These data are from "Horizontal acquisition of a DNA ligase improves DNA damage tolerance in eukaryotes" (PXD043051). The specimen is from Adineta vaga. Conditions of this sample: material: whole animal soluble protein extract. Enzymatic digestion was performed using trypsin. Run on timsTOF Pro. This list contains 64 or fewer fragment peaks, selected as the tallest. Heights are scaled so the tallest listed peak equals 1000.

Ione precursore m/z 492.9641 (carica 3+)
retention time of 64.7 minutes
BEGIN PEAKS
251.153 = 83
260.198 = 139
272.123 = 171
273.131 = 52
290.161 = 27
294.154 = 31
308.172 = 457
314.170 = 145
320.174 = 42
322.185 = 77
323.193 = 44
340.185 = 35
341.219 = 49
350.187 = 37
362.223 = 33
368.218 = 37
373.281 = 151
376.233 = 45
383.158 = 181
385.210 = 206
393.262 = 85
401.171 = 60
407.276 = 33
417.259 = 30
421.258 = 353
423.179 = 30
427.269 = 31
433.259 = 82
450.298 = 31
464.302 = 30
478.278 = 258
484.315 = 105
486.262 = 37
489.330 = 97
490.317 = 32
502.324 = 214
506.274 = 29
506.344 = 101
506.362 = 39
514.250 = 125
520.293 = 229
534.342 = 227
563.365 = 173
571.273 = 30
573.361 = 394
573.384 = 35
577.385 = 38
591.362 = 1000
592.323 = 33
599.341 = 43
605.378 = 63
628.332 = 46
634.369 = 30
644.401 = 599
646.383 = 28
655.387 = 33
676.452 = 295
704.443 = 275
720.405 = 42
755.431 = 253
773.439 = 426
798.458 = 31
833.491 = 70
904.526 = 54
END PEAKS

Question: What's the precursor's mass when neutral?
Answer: Subtract 1.00728 from the m/z and multiply the result by 3: 1475.870 Da.

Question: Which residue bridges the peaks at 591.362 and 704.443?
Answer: They sit 113.081 apart, and that matches leucine or isoleucine (L/I) (residue mass 113.084).

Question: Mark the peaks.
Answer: 260.20 = y2 +IK | 373.28 = y3 +L | 502.32 = y4 +E | 573.36 = y5 +A | 644.40 = y6 +A | 773.44 = y7 +E | 308.17 = b3 +VAH | 421.26 = b4 +L | 534.34 = b5 +L | 591.36 = b6 +G | 704.44 = b7 +I | 833.49 = b8 +E | 904.53 = b9 +A | 484.32 = y4-H2O | 755.43 = y7-H2O | 290.16 = b3-H2O | 393.26 = a4 | 506.34 = a5 | 563.37 = a6 | 676.45 = a7 | 272.12 = int EAA | 314.17 = int IEA | 322.19 = int AHL | 385.21 = int IEAA

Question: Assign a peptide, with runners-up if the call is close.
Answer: VAHLLGIEAAELIK
Certainty: high, 99%

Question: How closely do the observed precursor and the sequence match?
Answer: Calc. m/z 492.9643, error -0.5 ppm.